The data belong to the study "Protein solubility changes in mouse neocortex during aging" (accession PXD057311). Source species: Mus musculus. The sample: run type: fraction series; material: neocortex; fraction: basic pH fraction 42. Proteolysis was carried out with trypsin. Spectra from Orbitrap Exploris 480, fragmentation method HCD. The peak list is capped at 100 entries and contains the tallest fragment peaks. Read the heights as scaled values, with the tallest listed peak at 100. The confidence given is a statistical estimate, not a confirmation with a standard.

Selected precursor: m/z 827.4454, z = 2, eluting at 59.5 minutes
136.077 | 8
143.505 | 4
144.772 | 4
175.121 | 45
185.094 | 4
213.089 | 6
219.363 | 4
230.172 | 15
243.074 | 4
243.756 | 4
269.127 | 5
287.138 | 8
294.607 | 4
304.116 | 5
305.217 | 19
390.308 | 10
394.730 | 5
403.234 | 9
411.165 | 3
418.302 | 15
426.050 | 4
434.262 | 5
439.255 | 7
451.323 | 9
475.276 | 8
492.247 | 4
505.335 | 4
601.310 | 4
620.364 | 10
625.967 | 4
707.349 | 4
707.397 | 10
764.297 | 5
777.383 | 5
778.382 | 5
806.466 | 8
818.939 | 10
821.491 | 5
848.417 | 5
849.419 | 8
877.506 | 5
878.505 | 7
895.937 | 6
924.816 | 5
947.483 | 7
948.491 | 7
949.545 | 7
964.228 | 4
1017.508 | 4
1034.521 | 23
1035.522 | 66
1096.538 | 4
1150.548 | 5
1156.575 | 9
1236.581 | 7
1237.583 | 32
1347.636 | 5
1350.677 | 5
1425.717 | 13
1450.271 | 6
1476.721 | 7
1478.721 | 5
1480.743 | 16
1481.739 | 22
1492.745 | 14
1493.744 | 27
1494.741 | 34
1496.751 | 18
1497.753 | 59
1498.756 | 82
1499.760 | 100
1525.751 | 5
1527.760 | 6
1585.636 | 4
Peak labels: 175.121 (y_1), 403.234 (y_3), 777.383 (y_7), 848.417 (y_8), 947.483 (y_9), 1034.521 (y_10), 1236.581 (y_12), 418.302 (b_1), 505.335 (b_2), 620.364 (b_3), 707.397 (b_4), 806.466 (b_5), 877.506 (b_6), 287.138 (y_2-17), 390.308 (a_1), 305.217 (tag ion), 948.491 (y_9 13C)
Call: (tmtpro)-LSDSVAASSEVER
Confidence in the match: 0.99
Modifications: a TMTpro tag on the N-terminus
Chemical formula: C62[13C]7H117N17[15N]2O27
Monoisotopic mass: 1652.8542 Da
Matched intensity: 21%
Bonds covered: 8 of 12
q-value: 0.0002